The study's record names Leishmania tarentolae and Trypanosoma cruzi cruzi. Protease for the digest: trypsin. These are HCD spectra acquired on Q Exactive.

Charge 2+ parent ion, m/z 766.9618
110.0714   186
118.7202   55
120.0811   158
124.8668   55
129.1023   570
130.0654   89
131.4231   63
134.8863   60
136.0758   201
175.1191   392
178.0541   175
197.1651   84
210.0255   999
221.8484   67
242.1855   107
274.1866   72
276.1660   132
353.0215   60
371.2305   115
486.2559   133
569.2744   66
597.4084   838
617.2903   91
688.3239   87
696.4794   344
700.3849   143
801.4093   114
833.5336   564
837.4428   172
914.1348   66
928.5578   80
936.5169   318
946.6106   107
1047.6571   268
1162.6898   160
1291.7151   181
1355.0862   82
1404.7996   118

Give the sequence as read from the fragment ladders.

The precursor, m/z 766.9618 with charge state 2+, has neutral mass 1531.909 Da.

Start at 19.018 (water plus a proton) and follow the y series from the C-terminus:
y1 175.1191: +156.1013 = R
y2 274.1866: +99.0675 = V
y(n) 597.4084: +323.2218 = an unread stretch
y(n) 696.4794: +99.0710 = V
y(n) 833.5336: +137.0542 = H
y(n) 946.6106: +113.0770 = L/I
y(n) 1047.6571: +101.0465 = T
y(n) 1162.6898: +115.0327 = D
y(n) 1291.7151: +129.0253 = E
y(n) 1404.7996: +113.0845 = L/I
Subtracting the last y ion from MH+: 128.12 = K

b ions read from the N-terminal end; the starting point is a proton (1.007):
b2 242.1855: +241.1782 = a gap that could be K + L/I
b3 371.2305: +129.0450 = E
b4 486.2559: +115.0254 = D
b6 700.3849: +214.1290 = a gap that could be L/I + T
b7 837.4428: +137.0579 = H
b8 936.5169: +99.0741 = V

Together the steps give KLEDTLHV[323.2218]VR, with each open stretch written as its mass. L stands for leucine or isoleucine, which have the same mass.

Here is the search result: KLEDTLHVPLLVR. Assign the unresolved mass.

323.2218: PLL, 323.221 by calculation
Peptide mass: 1531.909 Da (calculated).

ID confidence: 0.99
Interpreted peaks:
- 175.1191: y1+
- 274.1866: y2+
- 597.4084: y5+
- 696.4794: y6+
- 833.5336: y7+
- 946.6106: y8+
- 1047.6571: y9+
- 1162.6898: y10+
- 1291.7151: y11+
- 1404.7996: y12+
- 242.1855: b2+
- 371.2305: b3+
- 486.2559: b4+
- 700.3849: b6+
- 837.4428: b7+
- 936.5169: b8+
- 110.0714: imm H